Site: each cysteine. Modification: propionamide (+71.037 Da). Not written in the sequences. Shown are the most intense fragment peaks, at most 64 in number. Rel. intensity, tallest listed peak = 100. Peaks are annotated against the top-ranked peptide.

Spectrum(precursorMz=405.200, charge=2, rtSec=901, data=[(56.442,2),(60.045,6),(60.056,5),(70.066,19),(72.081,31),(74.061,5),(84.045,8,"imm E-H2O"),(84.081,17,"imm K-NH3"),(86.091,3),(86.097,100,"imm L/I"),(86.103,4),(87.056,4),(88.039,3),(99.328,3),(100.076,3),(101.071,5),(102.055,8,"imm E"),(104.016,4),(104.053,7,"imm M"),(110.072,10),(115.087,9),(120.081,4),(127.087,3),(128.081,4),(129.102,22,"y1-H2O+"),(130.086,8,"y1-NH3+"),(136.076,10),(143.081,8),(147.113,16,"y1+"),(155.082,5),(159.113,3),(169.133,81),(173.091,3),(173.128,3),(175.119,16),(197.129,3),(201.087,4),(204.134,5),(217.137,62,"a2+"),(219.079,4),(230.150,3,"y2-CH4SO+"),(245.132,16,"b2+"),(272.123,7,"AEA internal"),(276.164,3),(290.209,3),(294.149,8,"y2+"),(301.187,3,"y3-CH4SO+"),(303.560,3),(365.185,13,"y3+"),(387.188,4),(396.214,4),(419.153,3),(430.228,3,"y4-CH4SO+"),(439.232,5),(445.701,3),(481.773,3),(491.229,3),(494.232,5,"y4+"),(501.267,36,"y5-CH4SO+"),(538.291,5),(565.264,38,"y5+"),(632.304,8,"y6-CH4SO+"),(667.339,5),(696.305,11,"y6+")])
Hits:
1) LMAEAM[+15.9949]K - very high
Molecular formula: C33H60N8O11S2
From protein: Flavin-containing monooxygenase (FMO4, G5E5J8)
Organism: Bos taurus

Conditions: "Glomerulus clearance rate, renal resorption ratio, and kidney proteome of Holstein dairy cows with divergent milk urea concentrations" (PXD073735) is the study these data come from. Sample from Bos taurus. Sample details: strain: German Holstein; material: kidney cortex and medulla; medium: total mixed ration, 15% crude protein. The proteins were cleaved with trypsin. Recorded on Q Exactive HF.